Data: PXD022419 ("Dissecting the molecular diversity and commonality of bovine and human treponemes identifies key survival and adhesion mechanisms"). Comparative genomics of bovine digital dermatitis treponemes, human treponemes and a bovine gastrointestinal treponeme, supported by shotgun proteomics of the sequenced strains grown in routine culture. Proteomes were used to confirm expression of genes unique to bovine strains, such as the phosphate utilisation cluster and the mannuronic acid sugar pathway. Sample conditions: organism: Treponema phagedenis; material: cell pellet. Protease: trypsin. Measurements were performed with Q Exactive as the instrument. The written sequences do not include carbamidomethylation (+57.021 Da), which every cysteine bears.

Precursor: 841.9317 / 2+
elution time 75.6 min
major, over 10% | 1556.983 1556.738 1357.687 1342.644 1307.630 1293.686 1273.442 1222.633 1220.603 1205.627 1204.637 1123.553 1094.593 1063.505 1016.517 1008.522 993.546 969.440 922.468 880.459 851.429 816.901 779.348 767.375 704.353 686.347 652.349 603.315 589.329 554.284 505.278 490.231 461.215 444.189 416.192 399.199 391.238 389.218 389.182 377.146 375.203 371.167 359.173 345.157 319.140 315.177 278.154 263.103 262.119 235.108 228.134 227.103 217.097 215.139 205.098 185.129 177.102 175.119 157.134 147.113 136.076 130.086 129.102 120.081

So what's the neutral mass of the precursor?
Evaluating 2 × (m/z − 1.00728) gives 1681.849 Da.

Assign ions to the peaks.
immonium F (120.081), y1-H2O (129.102), y1-NH3 (130.086), y1 (147.113), a2 (177.102), b2 (205.098), internal TL (215.139), internal NL (228.134), internal DF-CO (235.108), internal FN (262.119), internal DF (263.103), y2 (278.154), b3 (319.140), internal NLM (359.173), internal FNL (375.203), internal DFN (377.146), y3 (391.238), b5-NH3 (444.189), b5 (461.215), internal LDFN (490.231), y4 (505.278), y10-NH3^2 (603.315), y5 (652.349), y6 (767.375), y7 (880.459), y8 (993.546), y9 (1094.593), y10-H2O (1204.637), y10-NH3 (1205.627), y11 (1293.686)

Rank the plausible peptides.
GFNAAQTLLDFNLMK
Probability: 99%

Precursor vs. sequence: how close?
The deviation from the calculated m/z of 841.9322 is -0.6 ppm.

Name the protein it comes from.
Beta-glucuronidase (uidA, A0AAE6IRN6, Treponema phagedenis), residues 318 to 332.

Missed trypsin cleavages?
Missed sites: 0.

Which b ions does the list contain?
b2, b3 and b5.